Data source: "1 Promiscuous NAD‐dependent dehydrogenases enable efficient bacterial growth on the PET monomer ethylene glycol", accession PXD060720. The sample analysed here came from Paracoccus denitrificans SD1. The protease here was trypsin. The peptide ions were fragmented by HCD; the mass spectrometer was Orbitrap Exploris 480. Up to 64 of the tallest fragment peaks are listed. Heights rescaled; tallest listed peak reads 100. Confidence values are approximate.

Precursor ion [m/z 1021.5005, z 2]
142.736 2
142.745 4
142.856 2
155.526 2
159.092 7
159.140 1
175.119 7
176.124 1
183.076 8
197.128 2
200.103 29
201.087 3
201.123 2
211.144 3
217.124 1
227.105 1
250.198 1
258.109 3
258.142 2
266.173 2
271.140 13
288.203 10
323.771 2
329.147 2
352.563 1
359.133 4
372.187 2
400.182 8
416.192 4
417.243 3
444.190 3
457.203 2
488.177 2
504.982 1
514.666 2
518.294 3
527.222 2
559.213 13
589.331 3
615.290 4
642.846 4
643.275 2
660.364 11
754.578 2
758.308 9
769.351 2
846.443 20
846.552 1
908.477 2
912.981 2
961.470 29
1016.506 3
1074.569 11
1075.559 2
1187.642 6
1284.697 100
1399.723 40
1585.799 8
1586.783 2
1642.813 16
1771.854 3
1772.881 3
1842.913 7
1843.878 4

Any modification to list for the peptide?
No, there is none to report.

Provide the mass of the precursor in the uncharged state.
It is 2040.986 Da, since (m/z − 1.00728) × 2 gives that value.

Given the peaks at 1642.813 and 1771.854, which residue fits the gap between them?
The difference is 129.041, which corresponds to glutamate (E), residue mass 129.043.

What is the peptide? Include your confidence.
1. AQAEGWDPLIDWAATELR (99%)

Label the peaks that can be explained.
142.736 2 unassigned
142.745 4 unassigned
142.856 2 unassigned
155.526 2 unassigned
159.092 7 imm(W)
159.140 1 unassigned
175.119 7 y1
176.124 1 y1 13C
183.076 8 b2-NH3
197.128 2 unassigned
200.103 29 b2
201.087 3 int. AE
201.123 2 unassigned
211.144 3 int. PL
217.124 1 unassigned
227.105 1 unassigned
250.198 1 unassigned
258.109 3 int. AEG
258.142 2 unassigned
266.173 2 unassigned
271.140 13 b3
288.203 10 y2
323.771 2 unassigned
329.147 2 int. QAE
352.563 1 unassigned
359.133 4 int. GWD
372.187 2 a4
400.182 8 b4
416.192 4 unassigned
417.243 3 y3
444.190 3 int. AEGW
457.203 2 b5
488.177 2 int. EGWD
504.982 1 unassigned
514.666 2 unassigned
518.294 3 y4
527.222 2 unassigned
559.213 13 unassigned
589.331 3 y5
615.290 4 a6
642.846 4 y11²⁺
643.275 2 b6
660.364 11 y6
754.578 2 unassigned
758.308 9 b7
769.351 2 unassigned
846.443 20 y7
846.552 1 unassigned
908.477 2 unassigned
912.981 2 unassigned
961.470 29 y8
1016.506 3 unassigned
1074.569 11 y9
1075.559 2 unassigned
1187.642 6 y10
1284.697 100 y11
1399.723 40 y12
1585.799 8 y13
1586.783 2 unassigned
1642.813 16 y14
1771.854 3 y15
1772.881 3 unassigned
1842.913 7 y16
1843.878 4 unassigned

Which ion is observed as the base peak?
The peak at m/z 1284.697 is y11: the last 11 residues (PLIDWAATELR), charge 1+.

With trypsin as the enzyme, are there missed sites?
No.